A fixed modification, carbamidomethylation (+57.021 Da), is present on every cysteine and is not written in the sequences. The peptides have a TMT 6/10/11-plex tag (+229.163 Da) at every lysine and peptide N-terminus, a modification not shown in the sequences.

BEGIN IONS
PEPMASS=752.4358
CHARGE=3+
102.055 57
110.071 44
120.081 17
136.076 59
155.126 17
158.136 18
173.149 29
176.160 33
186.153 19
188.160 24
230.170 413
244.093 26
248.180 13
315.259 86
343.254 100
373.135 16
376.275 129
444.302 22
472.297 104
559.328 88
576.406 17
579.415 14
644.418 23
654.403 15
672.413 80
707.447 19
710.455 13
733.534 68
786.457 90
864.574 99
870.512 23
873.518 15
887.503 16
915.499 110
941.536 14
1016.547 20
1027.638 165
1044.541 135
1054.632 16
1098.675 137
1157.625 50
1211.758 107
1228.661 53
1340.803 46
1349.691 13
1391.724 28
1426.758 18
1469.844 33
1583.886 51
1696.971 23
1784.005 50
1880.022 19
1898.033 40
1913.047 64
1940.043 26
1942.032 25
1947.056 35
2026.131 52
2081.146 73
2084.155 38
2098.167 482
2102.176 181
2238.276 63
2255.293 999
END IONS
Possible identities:
- IESLNEELAYMKK | very high, 99%
Molecular formula: C93[13C]12H174N19[15N]3O29S
Monoisotopic mass: 2254.2851 Da
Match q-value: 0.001
Measured neutral mass: 2254.286 Da
Peak identities:
- 102.055: Imm-E
- 136.076: Imm-Y
- 230.170: whole tag
- 244.093: int NE
- 315.259: a1
- 343.254: b1
- 373.135: int NEE
- 376.275: y1
- 444.302: a2
- 472.297: b2
- 559.328: b3
- 644.418: a4
- 654.403: b4-H2O
- 672.413: b4
- 733.534: y2
- 786.457: b5
- 864.574: y3
- 887.503: a6
- 915.499: b6
- 1016.547: a7
- 1027.638: y4
- 1044.541: b7
- 1098.675: y5
- 1157.625: b8
- 1211.758: y6
- 1228.661: b9
- 1340.803: y7
- 1391.724: b10
- 1469.844: y8
- 1583.886: y9
- 1696.971: y10
- 1784.005: y11
- 1880.022: b12
- 1913.047: y12
- 2255.293: parent

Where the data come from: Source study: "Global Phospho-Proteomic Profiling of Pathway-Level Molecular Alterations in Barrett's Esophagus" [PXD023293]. Organism(s): Homo sapiens. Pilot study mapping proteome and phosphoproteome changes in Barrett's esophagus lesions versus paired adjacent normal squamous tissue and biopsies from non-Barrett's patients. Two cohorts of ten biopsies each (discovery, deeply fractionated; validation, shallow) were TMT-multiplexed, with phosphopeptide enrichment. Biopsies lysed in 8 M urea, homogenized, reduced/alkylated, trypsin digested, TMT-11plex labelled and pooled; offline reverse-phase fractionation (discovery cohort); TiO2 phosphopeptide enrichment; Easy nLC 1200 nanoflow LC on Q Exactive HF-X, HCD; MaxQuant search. The sample: material: esophageal biopsy; multiplexed: Barrett's esophagus, paired adjacent normal and non-Barrett's control biopsies. Digestion: trypsin. Instrument = Q Exactive HF-X. Multiply charged fragments may be listed at their singly charged m/z, since the data were charge-deconvoluted.